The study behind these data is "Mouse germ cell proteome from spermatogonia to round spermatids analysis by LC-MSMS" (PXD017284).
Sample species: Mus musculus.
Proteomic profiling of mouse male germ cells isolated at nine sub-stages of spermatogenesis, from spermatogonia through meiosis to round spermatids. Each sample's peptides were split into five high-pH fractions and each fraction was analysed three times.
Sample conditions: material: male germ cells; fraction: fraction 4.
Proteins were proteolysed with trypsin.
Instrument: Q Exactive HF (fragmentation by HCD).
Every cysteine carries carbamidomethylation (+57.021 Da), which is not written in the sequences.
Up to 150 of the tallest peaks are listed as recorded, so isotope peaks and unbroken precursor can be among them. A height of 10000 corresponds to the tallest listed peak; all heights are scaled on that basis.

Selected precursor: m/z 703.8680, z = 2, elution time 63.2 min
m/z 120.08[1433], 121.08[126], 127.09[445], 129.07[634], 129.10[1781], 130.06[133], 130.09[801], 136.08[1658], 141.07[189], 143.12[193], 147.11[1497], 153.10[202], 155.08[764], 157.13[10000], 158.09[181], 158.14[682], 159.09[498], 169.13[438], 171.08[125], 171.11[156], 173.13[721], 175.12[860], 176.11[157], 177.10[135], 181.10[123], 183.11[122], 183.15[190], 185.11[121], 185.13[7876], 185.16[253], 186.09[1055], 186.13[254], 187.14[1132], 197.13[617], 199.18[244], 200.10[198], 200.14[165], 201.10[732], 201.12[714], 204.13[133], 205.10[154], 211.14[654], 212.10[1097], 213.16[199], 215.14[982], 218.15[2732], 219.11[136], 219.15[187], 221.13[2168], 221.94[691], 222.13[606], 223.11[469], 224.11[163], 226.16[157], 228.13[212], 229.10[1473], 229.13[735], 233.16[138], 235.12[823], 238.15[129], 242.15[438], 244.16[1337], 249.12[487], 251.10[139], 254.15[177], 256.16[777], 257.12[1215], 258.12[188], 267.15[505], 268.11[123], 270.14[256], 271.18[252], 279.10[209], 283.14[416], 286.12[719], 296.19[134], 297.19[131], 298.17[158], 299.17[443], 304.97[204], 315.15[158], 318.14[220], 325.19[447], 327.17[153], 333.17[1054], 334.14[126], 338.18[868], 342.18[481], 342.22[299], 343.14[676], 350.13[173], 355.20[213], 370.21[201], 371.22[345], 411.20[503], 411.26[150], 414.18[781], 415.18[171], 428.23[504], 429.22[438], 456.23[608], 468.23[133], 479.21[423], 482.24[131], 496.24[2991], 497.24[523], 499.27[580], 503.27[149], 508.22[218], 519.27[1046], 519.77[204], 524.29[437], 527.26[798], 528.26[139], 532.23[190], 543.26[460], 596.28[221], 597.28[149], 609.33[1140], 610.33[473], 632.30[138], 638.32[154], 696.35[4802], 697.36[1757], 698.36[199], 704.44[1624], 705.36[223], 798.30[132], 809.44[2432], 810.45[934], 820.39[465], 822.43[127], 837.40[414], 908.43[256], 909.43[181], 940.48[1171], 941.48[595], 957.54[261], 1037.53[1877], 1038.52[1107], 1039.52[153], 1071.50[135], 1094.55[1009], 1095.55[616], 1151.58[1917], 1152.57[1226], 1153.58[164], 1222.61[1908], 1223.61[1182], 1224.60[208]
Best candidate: ALAGGPMISIYDAK
Conf.: 0.99
PTMs: none
Calculated mass: 1405.7275 Da
Precursor mass error: -4.3 ppm
Share of listed intensity explained: 63%
Bonds covered: 12 of 13
Protein: Protein N-terminal asparagine amidohydrolase (Ntan1, Q64311)
Residues: 208-221
Taxon: Mus musculus
Observed mass: 1405.721 Da
Peak labels:
internal-GP-CO	127.09
internal-AG	129.07
y1-H2O	129.10
y1-NH3	130.09
imm. Y	136.08
y1	147.11
internal-GP	155.08
a2	157.13
a2 iso1	158.14
b2	185.13
internal-AGG	186.09
b2 iso1	186.13
y2-H2O	200.14
internal-PM-CO	201.10
y2-NH3	201.12
internal-GGP	212.10
y2	218.15
y2 iso1	219.15
internal-PM	229.10
b3-H2O	238.15
internal-LAG	242.15
internal-YD-CO	251.10
b3	256.16
internal-YD	279.10
internal-AGGP	283.14
internal-GPM	286.12
internal-LAGG	299.17
y3	333.17
internal-GGPM	343.14
internal-YDA	350.13
b5	370.21
y4-NH3	479.21
y4	496.24
y4 iso1	497.24
y9++	519.27
y9++ iso1	519.77
y5	609.33
y5 iso1	610.33
y6	696.35
y6 iso1	697.36
y6 iso2	698.36
internal-PMISIY	705.36
y7	809.44
y7 iso1	810.45
y8	940.48
y8 iso1	941.48
y9	1037.53
y10	1094.55
y10 iso1	1095.55
y11	1151.58
y12	1222.61
y12 iso1	1223.61